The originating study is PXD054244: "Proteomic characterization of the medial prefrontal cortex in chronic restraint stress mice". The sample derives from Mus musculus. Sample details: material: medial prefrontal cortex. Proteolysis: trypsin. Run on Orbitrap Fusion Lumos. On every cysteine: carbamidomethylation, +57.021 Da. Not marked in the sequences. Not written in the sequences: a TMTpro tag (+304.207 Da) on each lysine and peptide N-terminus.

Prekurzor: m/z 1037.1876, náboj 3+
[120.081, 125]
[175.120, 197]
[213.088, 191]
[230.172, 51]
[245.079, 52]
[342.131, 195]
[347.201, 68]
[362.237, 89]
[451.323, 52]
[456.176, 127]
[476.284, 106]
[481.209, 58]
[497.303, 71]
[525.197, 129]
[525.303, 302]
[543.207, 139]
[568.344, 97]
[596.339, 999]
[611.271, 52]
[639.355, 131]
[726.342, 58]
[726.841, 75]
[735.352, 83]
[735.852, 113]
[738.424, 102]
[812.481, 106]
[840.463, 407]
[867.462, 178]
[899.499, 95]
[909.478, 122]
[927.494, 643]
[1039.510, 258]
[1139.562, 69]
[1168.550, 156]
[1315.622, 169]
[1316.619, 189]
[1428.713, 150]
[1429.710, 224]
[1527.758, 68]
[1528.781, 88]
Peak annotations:
- y1, 175.120
- y4, 476.284
- y5, 639.355
- y6, 738.424
- y7, 867.462
- y9, 1039.510
- y10, 1168.550
- y11, 1315.622
- y12, 1428.713
- y13, 1527.758
- b1, 362.237
- b2, 525.303
- b3, 596.339
- b5, 840.463
- b6, 927.494
- b8, 1139.562
- b6-H2O, 909.478
- a2, 497.303
- a3, 568.344
- a6, 899.499
- int(PD), 213.088
- int(DE), 245.079
- int(PDE), 342.131
- int(PDEN), 456.176
- int(PDENS), 543.207
- imm(F), 120.081
- y11 13C, 1316.619
- y12 13C, 1429.710
Matches:
#1 GYAPFSPDENSLVLFEGDEVYSTIR (99%)
PTMs: only the fixed ones; Chemical formula: C135[13C]7H210N30[15N]2O46; Monoisotopic mass: 3108.5253 Da; Cleavages seen: 16 of 24; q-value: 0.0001; Measured neutral mass: 3108.541 Da